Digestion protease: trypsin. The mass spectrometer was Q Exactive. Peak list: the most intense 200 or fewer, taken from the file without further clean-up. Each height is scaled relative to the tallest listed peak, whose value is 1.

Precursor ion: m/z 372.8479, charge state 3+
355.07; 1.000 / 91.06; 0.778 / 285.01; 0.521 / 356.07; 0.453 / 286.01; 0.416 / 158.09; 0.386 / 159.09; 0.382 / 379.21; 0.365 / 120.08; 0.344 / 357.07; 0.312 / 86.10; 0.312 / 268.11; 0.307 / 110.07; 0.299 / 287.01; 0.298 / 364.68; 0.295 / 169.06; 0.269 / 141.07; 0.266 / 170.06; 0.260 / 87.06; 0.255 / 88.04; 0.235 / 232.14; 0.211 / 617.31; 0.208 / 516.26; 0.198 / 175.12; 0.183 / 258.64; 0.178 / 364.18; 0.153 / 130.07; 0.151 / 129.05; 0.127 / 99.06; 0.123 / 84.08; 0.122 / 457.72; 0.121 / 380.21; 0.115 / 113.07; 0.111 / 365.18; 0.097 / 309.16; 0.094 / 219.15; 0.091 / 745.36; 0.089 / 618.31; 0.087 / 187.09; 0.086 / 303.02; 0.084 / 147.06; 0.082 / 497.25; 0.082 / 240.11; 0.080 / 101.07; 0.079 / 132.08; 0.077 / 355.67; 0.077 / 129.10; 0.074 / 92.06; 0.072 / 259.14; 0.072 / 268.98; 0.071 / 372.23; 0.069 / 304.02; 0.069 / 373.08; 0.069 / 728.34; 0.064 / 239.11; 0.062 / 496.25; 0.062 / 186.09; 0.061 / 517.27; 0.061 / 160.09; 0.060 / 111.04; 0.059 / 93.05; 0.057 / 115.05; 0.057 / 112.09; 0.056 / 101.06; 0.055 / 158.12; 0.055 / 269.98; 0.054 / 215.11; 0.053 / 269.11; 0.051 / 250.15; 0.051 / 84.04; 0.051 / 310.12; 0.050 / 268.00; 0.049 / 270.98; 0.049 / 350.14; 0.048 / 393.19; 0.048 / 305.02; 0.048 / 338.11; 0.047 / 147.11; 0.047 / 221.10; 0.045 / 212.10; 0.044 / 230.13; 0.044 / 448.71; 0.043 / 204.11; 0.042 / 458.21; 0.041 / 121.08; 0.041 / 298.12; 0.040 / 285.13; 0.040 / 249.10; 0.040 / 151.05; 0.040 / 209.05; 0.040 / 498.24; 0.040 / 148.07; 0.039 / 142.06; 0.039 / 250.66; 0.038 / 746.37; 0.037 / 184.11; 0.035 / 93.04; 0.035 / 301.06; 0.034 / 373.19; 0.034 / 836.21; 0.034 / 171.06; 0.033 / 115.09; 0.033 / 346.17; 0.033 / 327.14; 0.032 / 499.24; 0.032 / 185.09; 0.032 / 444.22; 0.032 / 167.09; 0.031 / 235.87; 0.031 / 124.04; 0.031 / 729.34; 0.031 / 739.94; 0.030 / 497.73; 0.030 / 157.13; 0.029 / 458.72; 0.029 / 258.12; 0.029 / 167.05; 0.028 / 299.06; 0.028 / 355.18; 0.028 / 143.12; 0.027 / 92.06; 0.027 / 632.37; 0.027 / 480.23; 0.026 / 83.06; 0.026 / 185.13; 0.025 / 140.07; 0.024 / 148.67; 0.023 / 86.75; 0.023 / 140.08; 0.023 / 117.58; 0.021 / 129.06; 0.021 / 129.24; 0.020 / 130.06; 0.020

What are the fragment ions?
175.12	y1
232.14	y2
379.21	y3
516.26	y4
258.64	y4(2+)
617.31	y5
309.16	y5(2+)
745.36	y6
186.09	b2
215.11	y2-NH3
499.24	y4-NH3
728.34	y6-NH3
364.18	y6-H2O(2+)
364.68	y6-NH3(2+)
457.72	y7-NH3(2+)
169.06	b2-NH3
87.06	a1
158.09	a2
84.04	immonium Q-NH3
101.07	immonium Q
110.07	immonium H
112.09	immonium R-NH3
120.08	immonium F
159.09	immonium W
121.08	immonium F isotope
160.09	immonium W isotope
259.14	y4(2+) isotope
365.18	y6-NH3(2+) isotope
380.21	y3 isotope
458.21	y7-NH3(2+) isotope
458.72	y7-NH3(2+) 2nd isotope
517.27	y4 isotope
729.34	y6-NH3 isotope
746.37	y6 isotope

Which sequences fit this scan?
NAWQTHFGR
Probability correct: 0.99

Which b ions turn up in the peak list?
b2.

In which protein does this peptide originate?
DUF4160 domain-containing protein (NITMOv2_0827, A0A0K2G9I5), residues 98 to 106.

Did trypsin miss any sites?
No missed sites.